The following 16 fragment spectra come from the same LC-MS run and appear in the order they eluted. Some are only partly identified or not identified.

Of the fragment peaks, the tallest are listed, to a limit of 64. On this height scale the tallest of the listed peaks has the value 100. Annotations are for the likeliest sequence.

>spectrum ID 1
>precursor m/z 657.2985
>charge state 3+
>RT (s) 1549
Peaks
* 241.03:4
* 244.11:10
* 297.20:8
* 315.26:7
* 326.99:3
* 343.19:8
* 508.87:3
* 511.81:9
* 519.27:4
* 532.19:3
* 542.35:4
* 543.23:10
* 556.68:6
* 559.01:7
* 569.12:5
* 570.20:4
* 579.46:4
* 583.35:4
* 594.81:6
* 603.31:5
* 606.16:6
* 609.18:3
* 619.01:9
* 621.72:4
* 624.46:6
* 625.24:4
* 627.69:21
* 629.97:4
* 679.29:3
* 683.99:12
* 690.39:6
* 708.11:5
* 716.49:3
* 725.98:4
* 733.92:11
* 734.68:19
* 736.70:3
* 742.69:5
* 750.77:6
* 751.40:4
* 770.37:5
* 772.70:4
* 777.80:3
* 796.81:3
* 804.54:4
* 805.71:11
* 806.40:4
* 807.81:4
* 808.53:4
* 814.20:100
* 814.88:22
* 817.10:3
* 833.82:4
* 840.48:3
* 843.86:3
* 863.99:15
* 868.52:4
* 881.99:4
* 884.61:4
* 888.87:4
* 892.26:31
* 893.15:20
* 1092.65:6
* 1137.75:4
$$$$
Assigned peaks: y4 = 519.27, y5 = 679.29, y8(2+) = 511.81, y11(2+) = 683.99, y12(2+) = 734.68, y13(2+) = 814.20, y13(3+) = 543.23, y14(2+) = 863.99, y15(2+) = 892.26, b3 = 244.11, b4 = 343.19, y13-18(2+) or y13-17(2+) = 805.71
Candidate: GEGVC[+57.0215]TTQN[+0.9840]SQQC[+57.0215]MLKK (tentative) / GEGVC[+57.0215]TTQNSQQ[+0.9840]C[+57.0215]MLKK (speculative) / GEGVC[+57.0215]TTQ[+0.9840]NSQQC[+57.0215]MLKK (speculative) / GEGVC[+57.0215]TTQNSQ[+0.9840]QC[+57.0215]MLKK (speculative)
The peaks do not settle the modification site.
From protein: Acrosomal vesicle protein 1 (ACRV1, D3K5J6) | Taxon: Sus scrofa | Neutral mass: 1968.874 Da

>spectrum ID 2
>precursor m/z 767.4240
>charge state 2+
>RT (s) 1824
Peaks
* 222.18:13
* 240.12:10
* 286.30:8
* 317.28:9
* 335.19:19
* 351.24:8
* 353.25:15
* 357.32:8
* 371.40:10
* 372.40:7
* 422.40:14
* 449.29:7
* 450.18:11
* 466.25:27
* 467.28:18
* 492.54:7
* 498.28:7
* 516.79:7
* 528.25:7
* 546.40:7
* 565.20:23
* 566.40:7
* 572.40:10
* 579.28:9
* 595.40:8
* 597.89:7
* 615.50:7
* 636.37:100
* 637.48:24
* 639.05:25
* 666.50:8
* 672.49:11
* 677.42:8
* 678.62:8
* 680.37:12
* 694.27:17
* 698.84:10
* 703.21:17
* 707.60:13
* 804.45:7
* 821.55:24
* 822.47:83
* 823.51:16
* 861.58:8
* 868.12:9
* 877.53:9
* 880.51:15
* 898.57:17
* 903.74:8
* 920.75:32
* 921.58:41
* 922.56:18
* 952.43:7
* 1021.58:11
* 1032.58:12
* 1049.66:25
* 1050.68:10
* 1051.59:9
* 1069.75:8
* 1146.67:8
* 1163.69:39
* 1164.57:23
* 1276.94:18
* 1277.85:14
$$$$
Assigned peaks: y3 = 466.25, y4 = 565.20, y5 = 636.37, y7 = 822.47, y8 = 921.58, y9 = 1049.66, y10 = 1163.69, y11 = 1276.94, y11(2+) = 639.05, y12(2+) = 703.21, b3 = 371.40, b8 = 898.57, y2-17 = 286.30, y3-17 = 449.29, y7-18 = 804.45, y9-17 = 1032.58, y10-17 = 1146.67, b2-18 = 240.12, b3-18 = 353.25, b5-18 = 595.40, b8-18 = 880.51, b9-17 = 952.43, y4 iso1 = 566.40, y5 iso1 = 637.48, y7 iso1 = 823.51, y8 iso1 = 922.56, y10 iso1 = 1164.57, y11 iso1 = 1277.85
Candidate: EKLNQVAN[+0.9840]AVYKR (firm)
Neutral mass: 1532.833 Da

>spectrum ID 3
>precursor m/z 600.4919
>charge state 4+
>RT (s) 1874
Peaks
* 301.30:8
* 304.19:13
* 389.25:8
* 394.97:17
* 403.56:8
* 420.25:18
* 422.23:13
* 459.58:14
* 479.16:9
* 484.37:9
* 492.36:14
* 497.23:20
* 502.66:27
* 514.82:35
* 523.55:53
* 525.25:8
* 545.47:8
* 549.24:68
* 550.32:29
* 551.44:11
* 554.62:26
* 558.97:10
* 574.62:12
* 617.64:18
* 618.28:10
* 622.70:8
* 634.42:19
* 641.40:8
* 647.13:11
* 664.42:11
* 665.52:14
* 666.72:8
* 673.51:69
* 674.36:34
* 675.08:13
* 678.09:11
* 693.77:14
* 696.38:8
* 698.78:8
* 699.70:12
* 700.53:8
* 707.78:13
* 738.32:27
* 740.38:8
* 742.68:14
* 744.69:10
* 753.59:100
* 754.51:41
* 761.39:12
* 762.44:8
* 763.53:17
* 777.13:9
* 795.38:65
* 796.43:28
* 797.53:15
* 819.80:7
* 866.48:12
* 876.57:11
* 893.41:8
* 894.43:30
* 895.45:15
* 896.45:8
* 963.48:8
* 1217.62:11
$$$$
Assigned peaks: y3 = 420.25, y4 = 549.24, y5 = 664.42, y6 = 761.39, y8(2+) = 523.55, y10(2+) = 673.51, y11(2+) = 753.59, y16(3+) = 699.70, b2 = 304.19, b5 = 738.32, b6 = 795.38, b7 = 894.43, b9 = 1217.62, b10(2+) = 678.09, b12(2+) = 819.80, b16(3+) = 698.78, b17(3+) = 742.68, y4 iso1 = 550.32, b6 iso1 = 796.43, b7 iso1 = 895.45
Candidate: C[+39.9949]C[+57.0215]YRDGVC[+57.0215]YHQRPDENMR (good)
Neutral mass: 2397.938 Da

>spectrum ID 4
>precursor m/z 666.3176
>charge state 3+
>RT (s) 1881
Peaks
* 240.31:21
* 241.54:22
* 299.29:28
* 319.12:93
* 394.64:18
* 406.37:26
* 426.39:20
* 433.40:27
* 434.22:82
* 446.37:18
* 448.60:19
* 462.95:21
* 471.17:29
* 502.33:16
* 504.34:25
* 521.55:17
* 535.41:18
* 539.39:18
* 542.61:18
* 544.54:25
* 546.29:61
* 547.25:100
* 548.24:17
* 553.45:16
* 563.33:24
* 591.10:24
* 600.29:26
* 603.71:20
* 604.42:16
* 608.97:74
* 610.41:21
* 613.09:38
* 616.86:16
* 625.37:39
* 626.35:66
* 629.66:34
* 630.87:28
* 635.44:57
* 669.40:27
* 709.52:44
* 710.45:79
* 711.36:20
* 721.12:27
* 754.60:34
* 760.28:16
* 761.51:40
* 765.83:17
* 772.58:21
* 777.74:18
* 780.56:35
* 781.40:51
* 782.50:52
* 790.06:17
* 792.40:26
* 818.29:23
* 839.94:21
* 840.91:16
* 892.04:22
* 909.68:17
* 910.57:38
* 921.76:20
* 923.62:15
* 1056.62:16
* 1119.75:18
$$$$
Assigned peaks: y3 = 319.12, y4 = 434.22, y5 = 547.25, y6 = 710.45, y7 = 781.40, y8 = 910.57, y10(2+) = 613.09, y12(2+) = 721.12, y13(2+) = 777.74, b7 = 772.58, b9(2+) = 544.54, b10(2+) = 608.97, b10(3+) = 406.37, b13(2+) = 782.50, b14(2+) = 839.94, b6-18 = 626.35, b9-18(2+) = 535.41, b11-18(2+) = 635.44, y5 iso1 = 548.24, y6 iso1 = 711.36
Candidate: EANKNSKWEEAYIN[+0.9840]SGR (firm)
From protein: PMIS2 transmembrane protein (A0A8D0Z5A1) | Taxon: Sus scrofa | Neutral mass: 1995.931 Da

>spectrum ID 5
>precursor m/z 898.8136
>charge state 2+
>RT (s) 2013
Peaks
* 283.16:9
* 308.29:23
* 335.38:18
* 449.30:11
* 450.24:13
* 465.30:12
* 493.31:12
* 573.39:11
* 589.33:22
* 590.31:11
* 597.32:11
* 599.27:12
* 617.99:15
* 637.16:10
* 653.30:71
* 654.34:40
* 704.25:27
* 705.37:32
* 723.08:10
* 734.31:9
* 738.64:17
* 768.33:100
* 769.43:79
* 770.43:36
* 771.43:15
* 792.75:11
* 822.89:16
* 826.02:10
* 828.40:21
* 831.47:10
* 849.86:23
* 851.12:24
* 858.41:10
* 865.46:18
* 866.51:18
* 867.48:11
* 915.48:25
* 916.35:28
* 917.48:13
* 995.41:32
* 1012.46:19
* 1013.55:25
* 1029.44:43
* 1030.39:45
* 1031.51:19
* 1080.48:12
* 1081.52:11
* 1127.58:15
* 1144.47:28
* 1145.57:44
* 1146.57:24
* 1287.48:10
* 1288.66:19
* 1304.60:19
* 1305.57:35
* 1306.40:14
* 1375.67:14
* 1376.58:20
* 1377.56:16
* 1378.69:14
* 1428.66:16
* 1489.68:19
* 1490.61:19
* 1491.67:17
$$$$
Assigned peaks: y2 = 335.38, y3 = 450.24, y4 = 597.32, y5 = 654.34, y7 = 915.48, y8 = 1029.44, y9 = 1144.47, y10 = 1304.60, y11 = 1375.67, y12 = 1489.68, b2 = 308.29, b4 = 493.31, b5 = 653.30, y10-17 = 1287.48, a4 = 465.30, y6 or b6 = 768.33, y8-17 or b8-17 = 1012.46, y12 iso1 = 1490.61
Candidate: FC[+57.0215]NAC[+57.0215]DNFNGM[+15.9949]N[+0.9840]C[+57.0215]R (fair) / FC[+57.0215]NAC[+57.0215]DNFN[+0.9840]GM[+15.9949]NC[+57.0215]R (speculative)
The peaks do not settle the modification site.
Neutral mass: 1795.613 Da

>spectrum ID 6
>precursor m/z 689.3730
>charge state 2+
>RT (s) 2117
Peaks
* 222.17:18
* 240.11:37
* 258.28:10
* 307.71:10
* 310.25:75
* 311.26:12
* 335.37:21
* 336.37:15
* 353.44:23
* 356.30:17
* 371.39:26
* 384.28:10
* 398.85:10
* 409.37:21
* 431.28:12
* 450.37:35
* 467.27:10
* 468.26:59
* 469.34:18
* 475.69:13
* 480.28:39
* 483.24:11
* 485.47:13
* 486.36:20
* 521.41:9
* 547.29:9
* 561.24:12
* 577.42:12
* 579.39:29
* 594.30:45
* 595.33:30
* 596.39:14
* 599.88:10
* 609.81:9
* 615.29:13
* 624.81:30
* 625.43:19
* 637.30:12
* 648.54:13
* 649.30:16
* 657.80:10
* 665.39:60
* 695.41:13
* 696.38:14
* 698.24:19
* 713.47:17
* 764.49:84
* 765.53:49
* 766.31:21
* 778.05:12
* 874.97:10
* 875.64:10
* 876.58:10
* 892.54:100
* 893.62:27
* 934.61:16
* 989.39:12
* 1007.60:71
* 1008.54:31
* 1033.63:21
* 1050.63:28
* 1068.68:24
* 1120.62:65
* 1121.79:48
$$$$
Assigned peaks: y2 = 310.25, y3 = 409.37, y4 = 480.28, y5 = 594.30, y6 = 665.39, y7 = 764.49, y8 = 892.54, y9 = 1007.60, y10 = 1120.62, y11(2+) = 624.81, b2 = 258.28, b3 = 371.39, b4 = 486.36, b6 = 713.47, b10 = 1068.68, b2-18 = 240.11, b4-18 = 468.26, b6-18 = 695.41, b6-17 = 696.38, b10-18 = 1050.63, y7 iso1 = 765.53, y8 iso1 = 893.62, y9 iso1 = 1008.54, y10 iso1 = 1121.79
Candidate: EKLN[+0.9840]QVANAVYK (good) / EKLNQ[+0.9840]VANAVYK (speculative)
The peaks do not settle the modification site.
Neutral mass: 1376.731 Da

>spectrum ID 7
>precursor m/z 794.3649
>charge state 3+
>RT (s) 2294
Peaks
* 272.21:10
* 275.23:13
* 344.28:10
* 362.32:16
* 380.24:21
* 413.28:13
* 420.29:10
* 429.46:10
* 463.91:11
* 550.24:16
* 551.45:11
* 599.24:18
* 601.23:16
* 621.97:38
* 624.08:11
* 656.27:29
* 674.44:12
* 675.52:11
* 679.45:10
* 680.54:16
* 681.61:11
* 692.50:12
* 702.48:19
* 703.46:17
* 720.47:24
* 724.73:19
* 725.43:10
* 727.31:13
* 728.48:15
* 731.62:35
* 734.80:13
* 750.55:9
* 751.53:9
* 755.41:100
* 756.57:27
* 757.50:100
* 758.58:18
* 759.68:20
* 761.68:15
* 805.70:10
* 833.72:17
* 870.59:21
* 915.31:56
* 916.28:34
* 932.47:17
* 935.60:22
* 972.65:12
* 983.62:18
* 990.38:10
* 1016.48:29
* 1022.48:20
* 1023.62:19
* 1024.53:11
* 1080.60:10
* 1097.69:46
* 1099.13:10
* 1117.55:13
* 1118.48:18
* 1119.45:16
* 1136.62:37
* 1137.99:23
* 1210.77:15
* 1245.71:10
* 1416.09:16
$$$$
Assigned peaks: y2 = 275.23, y5 = 679.45, y7 = 935.60, y8 = 1022.48, y9 = 1136.62, b3 = 413.28, b5 = 599.24, b6 = 656.27, b7 = 755.41, b8 = 915.31, b9 = 1016.48, b10 = 1117.55, b12(2+) = 680.54, b10-18(2+) = 550.24, b19(2+) or y9-18 = 1118.48, b7 iso1 = 756.57, b8 iso1 = 916.28
Candidate: C[+39.9949]LRGEGVC[+57.0215]TTQNSQQC[+57.0215]MLKK (fair)
Neutral mass: 2380.073 Da

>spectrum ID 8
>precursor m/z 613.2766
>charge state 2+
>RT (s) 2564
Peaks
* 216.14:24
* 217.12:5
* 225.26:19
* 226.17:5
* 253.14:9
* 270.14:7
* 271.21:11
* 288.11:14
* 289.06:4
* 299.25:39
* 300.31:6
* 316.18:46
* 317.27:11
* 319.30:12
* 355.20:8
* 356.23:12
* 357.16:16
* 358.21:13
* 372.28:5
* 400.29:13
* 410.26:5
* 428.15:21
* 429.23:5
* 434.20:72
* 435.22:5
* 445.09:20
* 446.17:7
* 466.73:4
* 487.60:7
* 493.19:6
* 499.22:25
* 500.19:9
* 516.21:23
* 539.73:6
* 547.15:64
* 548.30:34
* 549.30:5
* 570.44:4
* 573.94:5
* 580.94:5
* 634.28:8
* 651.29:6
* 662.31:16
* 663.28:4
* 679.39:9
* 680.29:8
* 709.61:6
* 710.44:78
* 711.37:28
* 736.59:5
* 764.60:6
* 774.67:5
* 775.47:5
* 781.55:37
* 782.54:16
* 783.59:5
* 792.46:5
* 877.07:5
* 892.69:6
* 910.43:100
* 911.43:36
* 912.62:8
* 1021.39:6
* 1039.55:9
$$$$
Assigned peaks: y3 = 319.30, y4 = 434.20, y5 = 547.15, y6 = 710.44, y7 = 781.55, y8 = 910.43, y9 = 1039.55, b2 = 316.18, b3 = 445.09, b4 = 516.21, b5 = 679.39, b6 = 792.46, y9-18 = 1021.39, a2 = 288.11, a5 = 651.29, y4 iso1 = 435.22, b3 iso1 = 446.17, y6 iso1 = 711.37, y7 iso1 = 782.54, y8 iso1 = 911.43
Candidate: WEEAYIN[+0.9840]SGR (firm)
From protein: PMIS2 transmembrane protein (A0A8D0Z5A1) | Taxon: Sus scrofa | Neutral mass: 1224.539 Da

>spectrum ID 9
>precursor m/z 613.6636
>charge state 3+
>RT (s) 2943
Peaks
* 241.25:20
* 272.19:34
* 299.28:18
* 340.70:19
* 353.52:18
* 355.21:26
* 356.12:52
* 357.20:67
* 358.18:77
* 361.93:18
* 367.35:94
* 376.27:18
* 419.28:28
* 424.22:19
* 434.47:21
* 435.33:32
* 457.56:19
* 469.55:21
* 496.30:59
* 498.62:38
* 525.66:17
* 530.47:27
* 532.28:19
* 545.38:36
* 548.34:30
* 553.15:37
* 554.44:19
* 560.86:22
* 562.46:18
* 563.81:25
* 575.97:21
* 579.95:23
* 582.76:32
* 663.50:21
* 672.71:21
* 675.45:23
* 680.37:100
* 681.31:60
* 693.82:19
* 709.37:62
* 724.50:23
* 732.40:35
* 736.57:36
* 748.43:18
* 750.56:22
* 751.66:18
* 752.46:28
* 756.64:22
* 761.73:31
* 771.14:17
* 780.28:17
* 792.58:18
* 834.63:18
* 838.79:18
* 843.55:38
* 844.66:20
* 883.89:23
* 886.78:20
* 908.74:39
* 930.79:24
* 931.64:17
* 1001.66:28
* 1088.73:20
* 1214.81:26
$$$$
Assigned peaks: y3 = 367.35, y4 = 496.30, y6 = 680.37, y7 = 843.55, y8 = 930.79, y9 = 1001.66, y10 = 1088.73, y13(2+) = 693.82, b3 = 299.28, b8 = 750.56, b9(2+) = 419.28, b10 = 908.74, b11(2+) = 498.62, b12(2+) = 579.95, b15(2+) = 736.57, b5-18 = 435.33, y7 iso1 = 844.66, y8 iso1 = 931.64
Candidate: GKLPGPTVSASYALEYGK isolated at M+1 (firm)
Neutral mass: 1837.969 Da (M+1 peak)

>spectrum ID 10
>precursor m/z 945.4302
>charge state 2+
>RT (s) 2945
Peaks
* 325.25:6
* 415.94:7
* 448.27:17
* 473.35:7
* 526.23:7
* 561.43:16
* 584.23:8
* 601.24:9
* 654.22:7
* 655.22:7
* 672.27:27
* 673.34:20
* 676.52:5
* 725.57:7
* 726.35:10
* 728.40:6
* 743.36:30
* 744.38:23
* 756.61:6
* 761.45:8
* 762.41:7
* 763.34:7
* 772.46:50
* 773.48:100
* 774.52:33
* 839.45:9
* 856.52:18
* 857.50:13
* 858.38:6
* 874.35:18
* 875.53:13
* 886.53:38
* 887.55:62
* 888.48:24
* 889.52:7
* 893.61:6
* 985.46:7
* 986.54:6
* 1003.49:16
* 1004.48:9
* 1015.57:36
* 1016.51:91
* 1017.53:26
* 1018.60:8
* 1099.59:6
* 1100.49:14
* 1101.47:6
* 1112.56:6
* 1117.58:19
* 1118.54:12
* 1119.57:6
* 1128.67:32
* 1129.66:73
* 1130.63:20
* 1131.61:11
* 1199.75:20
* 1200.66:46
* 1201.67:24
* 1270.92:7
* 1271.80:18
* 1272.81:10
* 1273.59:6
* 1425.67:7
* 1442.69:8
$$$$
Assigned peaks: y3 = 448.27, y4 = 561.43, y5 = 676.52, y6 = 773.48, y7 = 887.55, y8 = 1016.51, y9 = 1129.66, y10 = 1200.66, y11 = 1271.80, b8 = 761.45, b9 = 874.35, b10 = 1003.49, b11 = 1117.58, b14 = 1442.69, y9-17 = 1112.56, b5-18 = 473.35, b6-18 = 601.24, b7-18 = 672.27, b8-18 = 743.36, b9-18 = 856.52, b10-18 = 985.46, b11-18 = 1099.59, b11-17 = 1100.49, b14-17 = 1425.67, y6 iso1 = 774.52, y7 iso1 = 888.48, b10 iso1 = 1004.48, y8 iso1 = 1017.53, b11-17 iso1 = 1101.47, b11 iso1 = 1118.54, y9 iso1 = 1130.63, y10 iso1 = 1201.67, y11 iso1 = 1272.81
Candidate: ESC[+57.0215]GGQAAIENPN[+0.9840]LC[+57.0215]LR (fair) / ESC[+57.0215]GGQAAIEN[+0.9840]PNLC[+57.0215]LR (speculative)
The peaks do not settle the modification site.
Neutral mass: 1888.846 Da

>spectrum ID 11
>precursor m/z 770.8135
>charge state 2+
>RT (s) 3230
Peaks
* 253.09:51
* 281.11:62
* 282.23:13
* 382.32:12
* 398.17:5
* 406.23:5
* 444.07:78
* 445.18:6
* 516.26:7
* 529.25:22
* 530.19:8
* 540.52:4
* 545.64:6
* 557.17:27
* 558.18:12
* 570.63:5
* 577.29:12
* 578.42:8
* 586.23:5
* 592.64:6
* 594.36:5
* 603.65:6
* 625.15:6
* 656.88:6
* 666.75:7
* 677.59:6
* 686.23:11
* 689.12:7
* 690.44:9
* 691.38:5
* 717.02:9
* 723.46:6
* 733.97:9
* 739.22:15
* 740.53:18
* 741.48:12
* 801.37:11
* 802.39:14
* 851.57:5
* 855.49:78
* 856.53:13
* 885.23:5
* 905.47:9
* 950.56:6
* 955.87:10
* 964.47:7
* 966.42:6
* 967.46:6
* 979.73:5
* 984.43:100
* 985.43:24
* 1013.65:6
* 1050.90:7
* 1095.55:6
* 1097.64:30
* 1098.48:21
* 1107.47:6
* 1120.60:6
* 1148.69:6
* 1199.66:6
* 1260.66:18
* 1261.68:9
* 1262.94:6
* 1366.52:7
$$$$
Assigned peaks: y4 = 577.29, y5 = 740.53, y6 = 855.49, y7 = 984.43, y8 = 1097.64, y9 = 1260.66, b2 = 281.11, b3 = 444.07, b4 = 557.17, b5 = 686.23, b6 = 801.37, b7 = 964.47, b10 = 1366.52, y5-17 = 723.46, y7-18 = 966.42, y7-17 = 967.46, y10-18(2+) = 690.44, a2 = 253.09, a4 = 529.25, b3 iso1 = 445.18, b4 iso1 = 558.18, y6 iso1 = 856.53, y7 iso1 = 985.43, y8 iso1 = 1098.48, y9 iso1 = 1261.68
Candidate: C[+39.9949]HYIEDYC[+57.0215]LER (fair)
Neutral mass: 1539.612 Da

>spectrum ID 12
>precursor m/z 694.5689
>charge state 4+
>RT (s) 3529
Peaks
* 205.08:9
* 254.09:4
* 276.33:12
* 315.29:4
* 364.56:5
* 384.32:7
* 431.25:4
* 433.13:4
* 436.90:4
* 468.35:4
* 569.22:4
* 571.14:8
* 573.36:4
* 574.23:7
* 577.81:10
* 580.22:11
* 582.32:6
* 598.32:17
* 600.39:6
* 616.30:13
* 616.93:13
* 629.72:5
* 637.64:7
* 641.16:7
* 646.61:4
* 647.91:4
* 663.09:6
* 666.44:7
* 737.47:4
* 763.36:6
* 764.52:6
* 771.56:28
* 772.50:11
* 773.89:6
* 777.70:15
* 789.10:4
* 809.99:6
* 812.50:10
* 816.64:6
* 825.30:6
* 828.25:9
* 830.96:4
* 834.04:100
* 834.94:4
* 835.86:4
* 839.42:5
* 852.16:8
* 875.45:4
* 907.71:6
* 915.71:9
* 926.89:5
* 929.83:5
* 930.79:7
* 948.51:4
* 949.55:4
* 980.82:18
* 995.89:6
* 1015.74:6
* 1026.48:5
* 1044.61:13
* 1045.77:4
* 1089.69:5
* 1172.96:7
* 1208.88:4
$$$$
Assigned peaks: y7 = 812.50, y9 = 1026.48, y13(2+) = 777.70, y15(2+) = 915.71, y17(2+) = 1015.74, b2 = 205.08, b3 = 276.33, y6-18 = 737.47, y14(2+) or y22(3+) = 834.04
Candidate: M[+15.9949]GAPDSGLAEYLFDKHTLGNENNQH isolated at M+1 (firm)
Neutral mass: 2774.246 Da (M+1 peak)

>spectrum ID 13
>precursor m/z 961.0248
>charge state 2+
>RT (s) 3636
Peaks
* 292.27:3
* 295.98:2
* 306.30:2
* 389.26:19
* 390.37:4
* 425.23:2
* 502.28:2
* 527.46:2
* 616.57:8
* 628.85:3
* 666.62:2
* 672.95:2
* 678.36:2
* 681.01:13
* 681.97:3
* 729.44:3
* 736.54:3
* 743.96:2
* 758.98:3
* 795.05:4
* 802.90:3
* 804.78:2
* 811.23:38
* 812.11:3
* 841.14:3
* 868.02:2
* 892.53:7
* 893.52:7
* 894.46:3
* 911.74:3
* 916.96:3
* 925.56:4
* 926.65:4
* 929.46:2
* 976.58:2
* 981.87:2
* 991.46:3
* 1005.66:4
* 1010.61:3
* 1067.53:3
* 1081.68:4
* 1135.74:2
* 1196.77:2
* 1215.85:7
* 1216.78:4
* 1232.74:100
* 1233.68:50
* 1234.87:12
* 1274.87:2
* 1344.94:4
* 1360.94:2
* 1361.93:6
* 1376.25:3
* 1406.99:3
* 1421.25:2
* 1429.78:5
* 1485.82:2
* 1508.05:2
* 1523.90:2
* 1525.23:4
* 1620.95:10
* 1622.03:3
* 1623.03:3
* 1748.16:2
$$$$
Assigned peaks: y3 = 389.26, y5 = 616.57, y6 = 729.44, y7 = 892.53, y11 = 1361.93, y13(2+) = 811.23, y14(2+) = 868.02, y15(2+) = 911.74, y10-18 = 1215.85, y11-17 = 1344.94, y3 iso1 = 390.37
Candidate: VSIPYKPN[+0.9840]EYLQVTLR (tentative) / VSIPYKPNEYLQ[+0.9840]VTLR (speculative)
The peaks do not settle the modification site.
Neutral mass: 1920.035 Da

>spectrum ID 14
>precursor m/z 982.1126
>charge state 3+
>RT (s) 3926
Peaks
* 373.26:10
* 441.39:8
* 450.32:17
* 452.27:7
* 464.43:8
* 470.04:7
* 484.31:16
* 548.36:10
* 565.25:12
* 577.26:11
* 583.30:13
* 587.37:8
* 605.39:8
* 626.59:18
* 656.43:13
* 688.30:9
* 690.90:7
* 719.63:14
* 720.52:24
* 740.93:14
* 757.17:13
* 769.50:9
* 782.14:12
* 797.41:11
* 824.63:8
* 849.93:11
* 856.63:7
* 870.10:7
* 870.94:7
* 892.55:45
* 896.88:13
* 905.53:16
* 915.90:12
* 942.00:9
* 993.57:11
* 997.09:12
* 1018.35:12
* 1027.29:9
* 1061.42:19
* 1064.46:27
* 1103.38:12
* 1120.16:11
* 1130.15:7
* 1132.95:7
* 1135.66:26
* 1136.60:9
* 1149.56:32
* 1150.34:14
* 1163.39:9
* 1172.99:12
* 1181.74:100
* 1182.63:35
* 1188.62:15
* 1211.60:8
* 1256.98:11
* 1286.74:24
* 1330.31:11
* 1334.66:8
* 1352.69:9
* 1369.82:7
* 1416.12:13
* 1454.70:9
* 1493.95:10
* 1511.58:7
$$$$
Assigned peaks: y4 = 548.36, y6 = 720.52, y8 = 892.55, y9 = 993.57, y10 = 1064.46, y11 = 1135.66, y14 = 1334.66, y20(2+) = 997.09, y22(2+) = 1061.42, y25(2+) = 1181.74, y27(2+) = 1286.74, y28(2+) = 1330.31, y30(2+) = 1416.12, b4 = 373.26, b6 = 583.30, b9 = 824.63, b10(2+) = 441.39, b19(2+) = 870.10, b20(2+) = 905.53, b23(2+) = 1027.29, y12-18 = 1188.62, y18-18(2+) = 870.94, b5-18 = 452.27, b23-18(2+) = 1018.35, y11 iso1 = 1136.60
Candidate: IGDSPIPGSGAYADDTAGAAAATGDGDILM[+15.9949]R with a sodium ion in place of a proton (+21.982 Da); the site is not settled (good)
Neutral mass: 2943.316 Da

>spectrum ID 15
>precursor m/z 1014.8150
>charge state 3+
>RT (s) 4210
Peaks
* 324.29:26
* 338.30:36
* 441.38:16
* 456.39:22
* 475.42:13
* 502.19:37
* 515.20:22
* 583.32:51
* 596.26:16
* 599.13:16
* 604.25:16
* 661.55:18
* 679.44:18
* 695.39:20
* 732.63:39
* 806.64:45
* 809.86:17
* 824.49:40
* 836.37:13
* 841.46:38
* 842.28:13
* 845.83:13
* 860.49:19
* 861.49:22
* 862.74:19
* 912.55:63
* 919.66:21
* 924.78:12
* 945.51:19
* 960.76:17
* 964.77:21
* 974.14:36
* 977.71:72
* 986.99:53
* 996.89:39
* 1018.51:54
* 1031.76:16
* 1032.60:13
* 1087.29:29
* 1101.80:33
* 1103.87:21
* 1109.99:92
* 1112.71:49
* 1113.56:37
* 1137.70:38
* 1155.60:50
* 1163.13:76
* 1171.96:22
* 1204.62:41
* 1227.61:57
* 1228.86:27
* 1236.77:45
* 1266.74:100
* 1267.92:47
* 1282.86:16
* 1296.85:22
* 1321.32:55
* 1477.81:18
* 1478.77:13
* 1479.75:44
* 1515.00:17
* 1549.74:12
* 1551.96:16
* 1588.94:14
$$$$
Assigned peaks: y2 = 338.30, y6 = 841.46, y9 = 1112.71, y10 = 1227.61, y12 = 1477.81, y14(2+) = 824.49, y20(2+) = 1171.96, b7 = 861.49, y6 iso1 = 842.28, y9 iso1 = 1113.56, y12 iso1 = 1478.77
Candidate: DFGHIQYVAAYKVAYSDDGVSWTEYR isolated at M+2 (fair)
Neutral mass: 3041.423 Da (M+2 peak)

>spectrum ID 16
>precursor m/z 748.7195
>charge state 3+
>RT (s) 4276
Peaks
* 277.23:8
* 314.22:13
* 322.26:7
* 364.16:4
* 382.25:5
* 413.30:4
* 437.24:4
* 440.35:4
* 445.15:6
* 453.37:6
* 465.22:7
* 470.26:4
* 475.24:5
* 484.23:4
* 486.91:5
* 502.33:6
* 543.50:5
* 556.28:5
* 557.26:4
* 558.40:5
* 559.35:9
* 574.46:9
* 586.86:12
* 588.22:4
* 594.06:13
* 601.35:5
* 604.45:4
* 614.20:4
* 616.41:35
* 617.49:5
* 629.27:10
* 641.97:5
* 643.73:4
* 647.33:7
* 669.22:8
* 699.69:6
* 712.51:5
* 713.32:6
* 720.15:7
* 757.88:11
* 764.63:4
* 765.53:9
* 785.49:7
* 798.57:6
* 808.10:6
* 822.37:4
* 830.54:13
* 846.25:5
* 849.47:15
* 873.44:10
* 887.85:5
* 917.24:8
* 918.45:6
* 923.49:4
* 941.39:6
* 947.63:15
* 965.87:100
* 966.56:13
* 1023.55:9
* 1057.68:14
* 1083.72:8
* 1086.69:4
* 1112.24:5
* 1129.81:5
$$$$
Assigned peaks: y6 = 616.41, y8 = 830.54, y11 = 1129.81, y12(2+) = 594.06, y16(2+) = 808.10, y18(2+) = 917.24, y19(2+) = 965.87, b4 = 314.22, b7 = 629.27, b11 = 1057.68, b16(2+) = 757.88, y4-18 = 440.35, y6 iso1 = 617.49
Candidate: AGANPAFEEAVGSVITLSASSHK isolated at M+1 (firm)
Neutral mass: 2243.137 Da (M+1 peak)

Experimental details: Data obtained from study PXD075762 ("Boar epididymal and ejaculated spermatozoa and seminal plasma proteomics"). organism=Sus scrofa domesticus. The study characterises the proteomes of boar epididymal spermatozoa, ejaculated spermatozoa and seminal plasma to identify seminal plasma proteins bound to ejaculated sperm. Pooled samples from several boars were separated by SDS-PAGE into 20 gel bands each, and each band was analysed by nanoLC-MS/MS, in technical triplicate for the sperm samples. SDS protein extraction, SDS-PAGE (4-20%) cut into 20 bands, in-gel digestion, C18 zip-tip cleanup; nanoLC (PepMap C18 50 cm, 90 min gradient) on LTQ Orbitrap Velos, positive DDA top-20 CID. Sample details: strain: Pietrain; material: epididymal spermatozoa; health: mature fertile; fraction: gel band 15; extract: SDS extraction, SDS-PAGE in-gel tryptic digest. Protein cleavage by trypsin. Spectra were acquired by CID fragmentation; the instrument was LTQ Orbitrap Velos. Fragments were measured at unit resolution, so match them within 0.5 m/z.